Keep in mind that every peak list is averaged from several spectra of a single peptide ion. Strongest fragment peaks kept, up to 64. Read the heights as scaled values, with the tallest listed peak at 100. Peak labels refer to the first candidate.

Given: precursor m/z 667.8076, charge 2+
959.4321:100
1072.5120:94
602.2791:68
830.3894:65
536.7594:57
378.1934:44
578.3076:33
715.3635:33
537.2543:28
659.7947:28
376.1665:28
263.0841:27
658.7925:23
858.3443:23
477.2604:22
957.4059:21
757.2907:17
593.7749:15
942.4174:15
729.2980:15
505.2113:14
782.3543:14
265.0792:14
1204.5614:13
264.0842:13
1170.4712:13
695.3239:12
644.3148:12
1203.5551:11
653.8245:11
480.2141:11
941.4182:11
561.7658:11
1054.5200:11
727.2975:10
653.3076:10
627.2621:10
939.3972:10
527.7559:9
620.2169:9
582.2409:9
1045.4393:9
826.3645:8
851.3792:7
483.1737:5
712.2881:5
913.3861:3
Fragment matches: y4 (378.1934), y5 +V (477.2604), y6 +T (578.3076), y7 +H (715.3635), y8 +D (830.3894), y9 +E (959.4321), y9 2+ (480.2141), y10 +L (1072.5120), y10 2+ (536.7594), y11 +M (1203.5551), y11 2+ (602.2791), b2 +MM (263.0841), b3 +L (376.1665), b4 +E (505.2113), b6 +DH (757.2907), b7 +T (858.3443), b8 +V (957.4059), y9-H2O (941.4182), y10-H2O 2+ (527.7559), b8-H2O (939.3972), b11-H2O (1170.4712), a6 (729.2980), precursor-H2O 2+ (658.7925), int(EDHT) (483.1737), y10 2+ 13C (537.2543), y11 13C (1204.5614)
First choice: MMLEDHTVSSGK (99%)
PTMs: none
Calculated mass: 1333.6006 Da
Explained intensity: 77%
Bonds covered: 8 of 11
Residues the ladder does not order: S9-K12

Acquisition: In terms of species, the sample is from Zea mays. Precursors were fragmented using CID.